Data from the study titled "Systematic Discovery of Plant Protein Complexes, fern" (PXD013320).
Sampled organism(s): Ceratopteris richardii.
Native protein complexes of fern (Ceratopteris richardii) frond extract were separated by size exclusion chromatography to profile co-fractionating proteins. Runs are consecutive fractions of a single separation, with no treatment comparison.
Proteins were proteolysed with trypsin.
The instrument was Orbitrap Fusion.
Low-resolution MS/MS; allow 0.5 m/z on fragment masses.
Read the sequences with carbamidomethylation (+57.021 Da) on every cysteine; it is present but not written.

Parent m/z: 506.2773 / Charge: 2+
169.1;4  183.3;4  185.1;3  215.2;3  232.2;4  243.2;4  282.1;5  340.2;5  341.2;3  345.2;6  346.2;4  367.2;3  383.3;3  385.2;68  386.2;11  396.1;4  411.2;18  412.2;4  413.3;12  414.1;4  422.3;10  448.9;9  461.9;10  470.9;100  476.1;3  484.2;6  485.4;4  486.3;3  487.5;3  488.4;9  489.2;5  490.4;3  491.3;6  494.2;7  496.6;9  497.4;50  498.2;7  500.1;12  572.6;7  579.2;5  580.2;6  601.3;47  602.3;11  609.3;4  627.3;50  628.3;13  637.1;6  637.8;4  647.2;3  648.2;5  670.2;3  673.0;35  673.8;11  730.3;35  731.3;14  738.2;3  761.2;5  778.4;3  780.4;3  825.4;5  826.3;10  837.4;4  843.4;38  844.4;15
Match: APLETDPIR
ID confidence: 0.99
Could also be: none close
Modifications: none
Molecular formula: C44H74N12O15
Theoretical neutral mass: 1010.5397 Da
Share of listed intensity explained: 73%
Observed mass: 1010.540 Da
Peaks accounted for:
* 169.1 = b2
* 282.1 = b3
* 367.2 = y3-18
* 385.2 = y3
* 386.2 = y3 iso1
* 411.2 = b4
* 412.2 = b4 iso1
* 413.3 = y7-18^2
* 422.3 = y7^2
* 461.9 = y8-18^2
* 470.9 = y8^2
* 484.2 = a5
* 494.2 = b5-18
* 497.4 = prec-18^2
* 500.1 = y4
* 601.3 = y5
* 602.3 = y5 iso1
* 609.3 = b6-18
* 627.3 = b6
* 628.3 = b6 iso1
* 730.3 = y6
* 731.3 = y6 iso1
* 825.4 = y7-18
* 826.3 = y7-17
* 837.4 = b8
* 843.4 = y7
* 844.4 = y7 iso1